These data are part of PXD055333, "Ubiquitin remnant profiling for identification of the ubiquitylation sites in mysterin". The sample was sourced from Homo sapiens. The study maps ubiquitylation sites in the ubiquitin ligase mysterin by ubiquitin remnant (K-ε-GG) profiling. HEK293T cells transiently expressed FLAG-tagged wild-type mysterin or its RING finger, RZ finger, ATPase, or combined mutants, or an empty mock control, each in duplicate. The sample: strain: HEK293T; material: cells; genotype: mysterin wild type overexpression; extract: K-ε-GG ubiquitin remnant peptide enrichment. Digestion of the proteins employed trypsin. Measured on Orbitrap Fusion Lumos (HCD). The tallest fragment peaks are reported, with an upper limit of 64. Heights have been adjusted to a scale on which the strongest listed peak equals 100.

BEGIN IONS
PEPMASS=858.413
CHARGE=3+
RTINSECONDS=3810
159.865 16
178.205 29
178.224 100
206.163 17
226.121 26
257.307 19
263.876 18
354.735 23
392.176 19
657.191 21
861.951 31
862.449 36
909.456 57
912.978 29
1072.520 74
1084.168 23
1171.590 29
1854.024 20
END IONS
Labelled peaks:
* 909.46 = y7
* 1072.52 = y8
* 1171.59 = y9
* 861.95 = y15^2
* 862.45 = y15^2 M+1
Proposed peptide: SGC(cam)QMSVTPQGGIVVYGGYSK(gg)QR, probability 60% / other, probability 40%
Neutral mass: 2572.217 Da